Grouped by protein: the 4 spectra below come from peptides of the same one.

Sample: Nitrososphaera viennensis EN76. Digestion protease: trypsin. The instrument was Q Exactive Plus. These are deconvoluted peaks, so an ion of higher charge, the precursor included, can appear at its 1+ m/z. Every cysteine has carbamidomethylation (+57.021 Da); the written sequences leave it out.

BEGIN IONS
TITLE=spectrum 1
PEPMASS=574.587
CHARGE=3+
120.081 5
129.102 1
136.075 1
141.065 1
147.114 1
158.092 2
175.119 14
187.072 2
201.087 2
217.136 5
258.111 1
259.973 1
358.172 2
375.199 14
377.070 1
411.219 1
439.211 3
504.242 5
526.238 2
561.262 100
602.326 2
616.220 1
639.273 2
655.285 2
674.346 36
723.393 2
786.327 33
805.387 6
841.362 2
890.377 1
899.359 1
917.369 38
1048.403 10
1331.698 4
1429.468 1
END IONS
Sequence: MAVHSMEMMIGEAER 99%
Peak labels:
m/z 175.119: y(1) +R
m/z 375.199: y(3) +AE
m/z 504.242: y(4) +E
m/z 561.262: y(5) +G
m/z 674.346: y(6) +I
m/z 805.387: y(7) +M
m/z 439.211: b(4)
m/z 526.238: b(5) +S
m/z 786.327: b(7) +ME
m/z 917.369: b(8) +M
m/z 1048.403: b(9) +M
m/z 158.092: y(1)-NH3
m/z 358.172: y(3)-NH3
m/z 639.273: b(6)-H2O
m/z 899.359: b(8)-H2O
m/z 411.219: a(4)
m/z 187.072: internal GE
m/z 201.087: internal EA

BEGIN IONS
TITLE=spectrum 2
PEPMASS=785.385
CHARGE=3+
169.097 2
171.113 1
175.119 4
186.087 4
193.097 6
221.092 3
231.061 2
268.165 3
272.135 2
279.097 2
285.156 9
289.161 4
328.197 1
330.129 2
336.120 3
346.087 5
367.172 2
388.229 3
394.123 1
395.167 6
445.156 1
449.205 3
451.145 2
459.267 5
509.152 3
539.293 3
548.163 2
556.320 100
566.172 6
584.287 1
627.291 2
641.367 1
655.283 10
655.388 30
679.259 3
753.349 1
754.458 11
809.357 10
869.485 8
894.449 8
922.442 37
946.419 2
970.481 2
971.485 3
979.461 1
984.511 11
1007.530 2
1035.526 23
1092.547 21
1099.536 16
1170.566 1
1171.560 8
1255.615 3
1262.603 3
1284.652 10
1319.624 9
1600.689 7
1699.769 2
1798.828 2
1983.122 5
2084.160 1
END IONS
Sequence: AGEHPYPGIIGYDDDVVPAVNR 99%
Peak labels:
m/z 175.119: y(1) +R
m/z 289.161: y(2) +N
m/z 388.229: y(3) +V
m/z 459.267: y(4) +A
m/z 556.320: y(5) +P
m/z 655.388: y(6) +V
m/z 328.197: y(6) 2+
m/z 754.458: y(7) +V
m/z 869.485: y(8) +D
m/z 984.511: y(9) +D
m/z 1099.536: y(10) +D
m/z 1262.603: y(11) +Y
m/z 1319.624: y(12) +G
m/z 395.167: b(4)
m/z 655.283: b(6) +PY
m/z 809.357: b(8) +PG
m/z 922.442: b(9) +I
m/z 1035.526: b(10) +I
m/z 1092.547: b(11) +G
m/z 1255.615: b(12) +Y
m/z 1600.689: b(15) +DDD
m/z 1699.769: b(16) +V
m/z 1798.828: b(17) +V
m/z 272.135: y(2)-NH3
m/z 539.293: y(5)-NH3
m/z 971.485: y(18)-H2O 2+
m/z 367.172: a(4)
m/z 627.291: a(6)
m/z 894.449: a(9)
m/z 1007.530: a(10)
m/z 169.097: internal PA
m/z 171.113: internal GI
m/z 193.097: internal GY-CO
m/z 221.092: internal GY
m/z 231.061: internal DD
m/z 268.165: internal PGI
m/z 279.097: internal YD
m/z 285.156: internal AVN
m/z 330.129: internal DDV
m/z 336.120: internal GYD
m/z 346.087: internal DDD
m/z 394.123: internal YDD
m/z 445.156: internal DDDV
m/z 449.205: internal IGYD
m/z 451.145: internal GYDD
m/z 509.152: internal YDDD
m/z 641.367: internal PYPGII

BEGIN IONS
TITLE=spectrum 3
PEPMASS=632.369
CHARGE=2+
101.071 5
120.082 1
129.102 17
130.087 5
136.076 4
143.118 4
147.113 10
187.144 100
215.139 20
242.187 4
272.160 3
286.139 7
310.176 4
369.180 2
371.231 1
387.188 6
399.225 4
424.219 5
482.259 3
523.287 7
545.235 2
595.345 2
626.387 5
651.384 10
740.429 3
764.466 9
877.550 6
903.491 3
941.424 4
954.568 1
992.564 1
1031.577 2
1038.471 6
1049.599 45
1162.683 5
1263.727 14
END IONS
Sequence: TLGDLLKVNYK 99%
Peak labels:
m/z 147.113: y(1) +K
m/z 310.176: y(2) +Y
m/z 424.219: y(3) +N
m/z 523.287: y(4) +V
m/z 651.384: y(5) +K
m/z 764.466: y(6) +L
m/z 877.550: y(7) +L
m/z 1049.599: y(9) +GD
m/z 1162.683: y(10) +L
m/z 215.139: b(2) +TL
m/z 272.160: b(3) +G
m/z 387.188: b(4) +D
m/z 371.231: b(7) 2+ +LLK
m/z 954.568: b(9) +VN
m/z 129.102: y(1)-H2O
m/z 130.087: y(1)-NH3
m/z 369.180: b(4)-H2O
m/z 482.259: b(5)-H2O
m/z 595.345: b(6)-H2O
m/z 187.144: a(2)
m/z 1263.727: precursor
m/z 242.187: internal LK
m/z 286.139: internal LGD
m/z 399.225: internal LGDL
m/z 136.076: Y immonium

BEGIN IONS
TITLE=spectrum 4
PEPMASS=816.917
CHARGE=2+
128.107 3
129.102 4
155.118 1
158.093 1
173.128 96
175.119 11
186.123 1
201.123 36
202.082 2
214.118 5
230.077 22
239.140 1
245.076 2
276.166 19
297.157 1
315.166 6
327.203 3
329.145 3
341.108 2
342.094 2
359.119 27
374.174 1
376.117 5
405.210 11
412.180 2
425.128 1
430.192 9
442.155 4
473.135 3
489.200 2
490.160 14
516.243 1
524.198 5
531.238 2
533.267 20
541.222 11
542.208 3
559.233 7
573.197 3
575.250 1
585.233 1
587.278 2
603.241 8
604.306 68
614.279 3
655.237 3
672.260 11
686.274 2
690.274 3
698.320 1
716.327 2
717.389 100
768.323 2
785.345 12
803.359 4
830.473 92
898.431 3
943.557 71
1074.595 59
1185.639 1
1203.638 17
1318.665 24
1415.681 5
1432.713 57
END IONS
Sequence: TVNDEMLIIAQETR 99%
Peak labels:
m/z 175.119: y(1) +R
m/z 276.166: y(2) +T
m/z 405.210: y(3) +E
m/z 533.267: y(4) +Q
m/z 604.306: y(5) +A
m/z 717.389: y(6) +I
m/z 830.473: y(7) +I
m/z 943.557: y(8) +L
m/z 1074.595: y(9) +M
m/z 1203.638: y(10) +E
m/z 1318.665: y(11) +D
m/z 1432.713: y(12) +N
m/z 201.123: b(2) +TV
m/z 315.166: b(3) +N
m/z 430.192: b(4) +D
m/z 559.233: b(5) +E
m/z 690.274: b(6) +M
m/z 803.359: b(7) +L
m/z 158.093: y(1)-NH3
m/z 516.243: y(4)-NH3
m/z 587.278: y(5)-NH3
m/z 1185.639: y(10)-H2O
m/z 1415.681: y(12)-NH3
m/z 297.157: b(3)-H2O
m/z 412.180: b(4)-H2O
m/z 541.222: b(5)-H2O
m/z 542.208: b(5)-NH3
m/z 672.260: b(6)-H2O
m/z 785.345: b(7)-H2O
m/z 898.431: b(8)-H2O
m/z 173.128: a(2)
m/z 531.238: a(5)
m/z 186.123: internal VN-CO
m/z 202.082: internal ND-CO
m/z 214.118: internal VN
m/z 230.077: internal ND
m/z 245.076: internal DE
m/z 329.145: internal VND
m/z 341.108: internal NDE-H2O
m/z 359.119: internal NDE
m/z 374.174: internal EML
m/z 376.117: internal DEM
m/z 489.200: internal DEML
m/z 490.160: internal NDEM

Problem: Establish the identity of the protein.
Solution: Putative Mg-chelatase subunit (NVIE_008220, A0A060HIB4).

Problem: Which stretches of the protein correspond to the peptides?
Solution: TLGDLLKVNYK (46-56), AGEHPYPGIIGYDDDVVPAVNR (74-95), TVNDEMLIIAQETR (315-328), MAVHSMEMMIGEAER (368-382).

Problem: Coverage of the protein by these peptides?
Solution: In residues: 62 of 560, or 11%.